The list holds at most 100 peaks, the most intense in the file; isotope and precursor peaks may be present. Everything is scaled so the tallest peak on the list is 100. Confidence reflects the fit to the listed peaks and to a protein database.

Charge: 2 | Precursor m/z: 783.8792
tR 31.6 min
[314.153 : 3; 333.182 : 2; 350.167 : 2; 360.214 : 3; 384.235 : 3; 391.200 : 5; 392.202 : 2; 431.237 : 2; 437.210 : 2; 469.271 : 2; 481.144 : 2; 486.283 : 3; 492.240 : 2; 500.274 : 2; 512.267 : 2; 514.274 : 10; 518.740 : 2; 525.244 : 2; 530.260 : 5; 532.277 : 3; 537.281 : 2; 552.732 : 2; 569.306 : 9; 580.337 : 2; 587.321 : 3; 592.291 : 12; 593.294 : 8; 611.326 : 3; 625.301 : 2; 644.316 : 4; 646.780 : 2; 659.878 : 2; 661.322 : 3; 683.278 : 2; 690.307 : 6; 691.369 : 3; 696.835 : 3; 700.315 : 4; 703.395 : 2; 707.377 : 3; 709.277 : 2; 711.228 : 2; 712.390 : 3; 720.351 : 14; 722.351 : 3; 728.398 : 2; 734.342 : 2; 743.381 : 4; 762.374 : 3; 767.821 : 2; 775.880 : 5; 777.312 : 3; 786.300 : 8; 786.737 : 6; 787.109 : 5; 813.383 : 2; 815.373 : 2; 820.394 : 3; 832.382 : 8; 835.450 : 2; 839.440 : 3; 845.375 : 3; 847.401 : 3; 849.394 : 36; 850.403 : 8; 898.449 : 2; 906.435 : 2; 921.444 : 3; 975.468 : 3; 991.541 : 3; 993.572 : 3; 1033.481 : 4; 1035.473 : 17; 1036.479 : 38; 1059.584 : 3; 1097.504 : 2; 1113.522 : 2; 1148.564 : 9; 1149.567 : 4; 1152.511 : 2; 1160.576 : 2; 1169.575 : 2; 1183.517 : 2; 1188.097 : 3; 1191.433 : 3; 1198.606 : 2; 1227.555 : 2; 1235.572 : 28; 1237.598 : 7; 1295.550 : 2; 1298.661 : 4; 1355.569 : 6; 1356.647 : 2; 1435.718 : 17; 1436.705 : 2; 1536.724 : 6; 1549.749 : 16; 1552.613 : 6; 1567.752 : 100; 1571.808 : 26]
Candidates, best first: {"MSLSLWQ[Deamidated]QGTC[Carbamidomethyl]VR": "99%"}
Molecular formula: C66H107N19O21S2
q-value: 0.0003
Neutral mass: 1565.744 Da
Order not fixed by the main ion series: S2-L3, G9-R13
Peaks accounted for:
314.153  b3-H2O
514.274  b5-H2O
532.277  b5
592.291  y5
593.294  y5 13C
720.351  y6
832.382  y7-NH3
847.401  b7
849.394  y7
850.403  y7 13C
975.468  b8
1035.473  y8
1148.564  y9
1149.567  y9 13C
1235.572  y10
1435.718  y12

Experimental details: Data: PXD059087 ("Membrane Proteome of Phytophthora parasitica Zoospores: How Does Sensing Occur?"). Sample origin: Phytophthora nicotianae. Sample details: material: zoospore flagella membrane fraction; time: zoospore stage; medium: V8 liquid medium, then 2% water agar for 7 days, zoospores released in water; extract: membrane-enriched (Mem-PER), SDS-PAGE gel band in-gel tryptic digest. The digesting enzyme was trypsin. Which instrument? timsTOF Pro.